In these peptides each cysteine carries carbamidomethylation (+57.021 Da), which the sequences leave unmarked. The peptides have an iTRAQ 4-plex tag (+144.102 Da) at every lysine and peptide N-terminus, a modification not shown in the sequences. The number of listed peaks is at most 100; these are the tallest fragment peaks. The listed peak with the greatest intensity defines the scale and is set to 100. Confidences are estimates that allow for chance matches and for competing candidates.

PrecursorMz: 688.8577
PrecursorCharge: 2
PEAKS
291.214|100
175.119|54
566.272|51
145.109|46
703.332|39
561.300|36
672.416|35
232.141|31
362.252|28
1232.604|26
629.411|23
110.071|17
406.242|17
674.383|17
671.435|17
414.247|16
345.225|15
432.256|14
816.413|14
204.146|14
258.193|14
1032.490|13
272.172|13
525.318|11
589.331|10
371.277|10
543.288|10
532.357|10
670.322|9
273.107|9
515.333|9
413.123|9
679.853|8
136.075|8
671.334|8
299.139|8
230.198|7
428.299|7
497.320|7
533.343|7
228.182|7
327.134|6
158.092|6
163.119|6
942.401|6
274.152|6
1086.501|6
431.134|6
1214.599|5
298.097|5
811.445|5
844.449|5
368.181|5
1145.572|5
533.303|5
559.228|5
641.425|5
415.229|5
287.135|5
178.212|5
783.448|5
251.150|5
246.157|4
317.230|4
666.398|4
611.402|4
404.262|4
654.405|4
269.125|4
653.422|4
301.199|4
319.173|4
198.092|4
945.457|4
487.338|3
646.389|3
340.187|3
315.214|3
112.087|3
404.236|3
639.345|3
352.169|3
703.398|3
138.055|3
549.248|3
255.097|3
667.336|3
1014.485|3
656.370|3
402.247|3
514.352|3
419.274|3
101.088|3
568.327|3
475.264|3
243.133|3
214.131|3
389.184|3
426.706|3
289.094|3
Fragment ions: [(291.214, "y1"), (406.242, "y2"), (566.272, "y3"), (703.332, "y4"), (352.169, "y4 2+"), (816.413, "y5"), (945.457, "y6"), (1032.490, "y7"), (1145.572, "y8"), (232.141, "b1"), (345.225, "b2"), (432.256, "b3"), (561.300, "b4"), (674.383, "b5"), (811.445, "b6"), (1086.501, "b8"), (549.248, "y3-NH3"), (1014.485, "y7-H2O"), (414.247, "b3-H2O"), (543.288, "b4-H2O"), (656.370, "b5-H2O"), (204.146, "a1"), (317.230, "a2"), (404.262, "a3"), (533.303, "a4"), (646.389, "a5"), (783.448, "a6"), (679.853, "precursor-H2O 2+"), (243.133, "internal-EL"), (251.150, "internal-LH"), (298.097, "internal-HC"), (413.123, "internal-HCD"), (110.071, "immonium H"), (145.109, "cleaved tag")]
Peptide call: SLSELHCDK (0.99)
Explained intensity: 51%
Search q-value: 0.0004
Precursor neutral mass: 1375.701 Da
Termini: one end was not made by the enzyme
Residues whose order the peaks leave open: none

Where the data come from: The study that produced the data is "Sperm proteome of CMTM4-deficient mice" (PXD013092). Taxon: Mus musculus. The sample: material: sperm; itraq mix: Cmtm4 knockout and wild type. The proteins were cleaved with trypsin. Mass spectrometer: Q Exactive.